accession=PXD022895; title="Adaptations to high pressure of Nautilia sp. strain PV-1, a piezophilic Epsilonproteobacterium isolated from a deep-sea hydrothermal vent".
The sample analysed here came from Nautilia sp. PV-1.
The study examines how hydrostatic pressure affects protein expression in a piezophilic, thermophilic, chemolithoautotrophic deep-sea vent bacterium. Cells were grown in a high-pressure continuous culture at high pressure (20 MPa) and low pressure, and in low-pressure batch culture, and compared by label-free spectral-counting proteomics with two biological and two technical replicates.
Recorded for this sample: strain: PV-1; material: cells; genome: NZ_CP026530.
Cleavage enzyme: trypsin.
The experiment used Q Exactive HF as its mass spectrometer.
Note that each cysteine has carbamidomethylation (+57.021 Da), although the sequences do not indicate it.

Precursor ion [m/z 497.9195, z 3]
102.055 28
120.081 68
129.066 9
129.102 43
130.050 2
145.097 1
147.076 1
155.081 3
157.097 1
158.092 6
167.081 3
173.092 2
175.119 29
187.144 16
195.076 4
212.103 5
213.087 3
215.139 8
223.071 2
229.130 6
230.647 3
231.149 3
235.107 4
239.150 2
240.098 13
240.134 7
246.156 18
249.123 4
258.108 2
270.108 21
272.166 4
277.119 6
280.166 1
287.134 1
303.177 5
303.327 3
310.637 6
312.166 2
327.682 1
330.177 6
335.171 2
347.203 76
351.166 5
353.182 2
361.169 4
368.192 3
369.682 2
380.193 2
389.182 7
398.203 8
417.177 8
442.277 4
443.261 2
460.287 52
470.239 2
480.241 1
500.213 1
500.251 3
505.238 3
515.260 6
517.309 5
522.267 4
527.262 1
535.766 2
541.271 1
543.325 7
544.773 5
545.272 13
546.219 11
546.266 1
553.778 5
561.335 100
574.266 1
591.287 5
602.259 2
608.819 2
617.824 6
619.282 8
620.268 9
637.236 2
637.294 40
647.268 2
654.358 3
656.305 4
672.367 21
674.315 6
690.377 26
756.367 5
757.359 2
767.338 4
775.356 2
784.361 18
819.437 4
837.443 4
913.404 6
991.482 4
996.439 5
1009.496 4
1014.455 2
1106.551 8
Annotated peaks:
- 175.119: y1 +R
- 246.156: y2 +A
- 347.203: y3 +T
- 460.287: y4 +L
- 230.647: y4 2+
- 561.335: y5 +T
- 690.377: y6 +E
- 837.443: y7 +F
- 1009.496: y9 +GD
- 1106.551: y10 +P
- 553.778: y10 2+
- 617.824: y11 2+ +K
- 258.108: b2 +EQ
- 158.092: y1-NH3
- 229.130: y2-NH3
- 330.177: y3-NH3
- 442.277: y4-H2O
- 443.261: y4-NH3
- 543.325: y5-H2O
- 272.166: y5-H2O 2+
- 672.367: y6-H2O
- 819.437: y7-H2O
- 991.482: y9-H2O
- 544.773: y10-H2O 2+
- 608.819: y11-H2O 2+
- 240.098: b2-H2O
- 368.192: b3-H2O
- 522.267: b5-H2O
- 637.294: b6-H2O
- 784.361: b7-H2O
- 913.404: b8-H2O
- 1014.455: b9-H2O
- 102.055: a1
- 145.097: internal-TA-CO
- 155.081: internal-PG
- 173.092: internal-TA
- 187.144: internal-TL-CO
- 215.139: internal-TL
- 249.123: internal-FE-CO
- 270.108: internal-PGD
- 277.119: internal-FE
- 398.203: internal-KPGD
- 417.177: internal-PGDF
- 546.219: internal-PGDFE
- 647.268: internal-PGDFET
- 120.081: imm(F)
Hits:
#1 EQKPGDFETLTAR (99%)
Molecular formula: C64H102N18O23 | Calculated mass: 1490.7365 Da | Precursor mass error: +0.1 ppm | Cleavages seen: 10 of 12 | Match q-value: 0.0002 | Source protein: Polyribonucleotide nucleotidyltransferase (NAMH_0858, B9L9F3) | Measured neutral mass: 1490.737 Da